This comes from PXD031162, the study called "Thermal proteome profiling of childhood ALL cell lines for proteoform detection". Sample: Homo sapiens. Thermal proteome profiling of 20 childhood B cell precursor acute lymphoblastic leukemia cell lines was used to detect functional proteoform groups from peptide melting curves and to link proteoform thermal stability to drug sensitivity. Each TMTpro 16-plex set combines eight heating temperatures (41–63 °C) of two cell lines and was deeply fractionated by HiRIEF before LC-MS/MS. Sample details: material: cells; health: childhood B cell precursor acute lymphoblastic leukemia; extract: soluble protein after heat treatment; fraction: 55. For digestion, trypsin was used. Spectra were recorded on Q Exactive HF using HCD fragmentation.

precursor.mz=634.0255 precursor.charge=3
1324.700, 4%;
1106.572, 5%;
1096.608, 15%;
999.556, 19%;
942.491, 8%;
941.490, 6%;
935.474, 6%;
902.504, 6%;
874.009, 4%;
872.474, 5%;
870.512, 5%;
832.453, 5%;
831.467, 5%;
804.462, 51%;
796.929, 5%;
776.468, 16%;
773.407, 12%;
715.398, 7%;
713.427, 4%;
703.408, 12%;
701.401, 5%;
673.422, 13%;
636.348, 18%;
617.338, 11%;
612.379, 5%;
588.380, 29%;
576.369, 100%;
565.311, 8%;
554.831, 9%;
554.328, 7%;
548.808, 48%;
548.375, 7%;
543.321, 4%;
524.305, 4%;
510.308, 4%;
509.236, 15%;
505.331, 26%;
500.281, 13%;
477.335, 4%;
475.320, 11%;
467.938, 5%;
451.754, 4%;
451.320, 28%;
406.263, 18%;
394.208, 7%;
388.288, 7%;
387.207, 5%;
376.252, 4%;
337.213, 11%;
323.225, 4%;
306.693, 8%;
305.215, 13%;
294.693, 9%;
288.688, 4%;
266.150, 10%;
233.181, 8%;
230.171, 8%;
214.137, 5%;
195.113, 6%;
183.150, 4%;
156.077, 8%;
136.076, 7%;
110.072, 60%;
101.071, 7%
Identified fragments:
y1 451.320
y2 588.380
y2²⁺ 294.693
y3 703.408
y4 831.467
y5 902.504
y5²⁺ 451.754
y6 999.556
y6²⁺ 500.281
y7 1096.608
y7²⁺ 548.808
y9 1324.700
b1 406.263
b2 505.331
b3 576.369
b4 673.422
b5 804.462
a2 477.335
a3 548.375
a5 776.468
int. PP 195.113
int. PPA 266.150
int. PPAQ 394.208
int. PPAQD 509.236
Q immonium 101.071
H immonium 110.072
intact tag 305.215
ID: [+304.2071]-TVAPMPPAQDHK[+304.2071]
Reliability: 99%
Mods: a TMTpro tag on the N-terminus and a TMTpro tag on K12; Formula: C72[13C]14H140N18[15N]4O23S; Intensity explained: 69%; Bond coverage: 11 of 11; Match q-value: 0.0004; Organism: Homo sapiens; Neutral mass: 1899.055 Da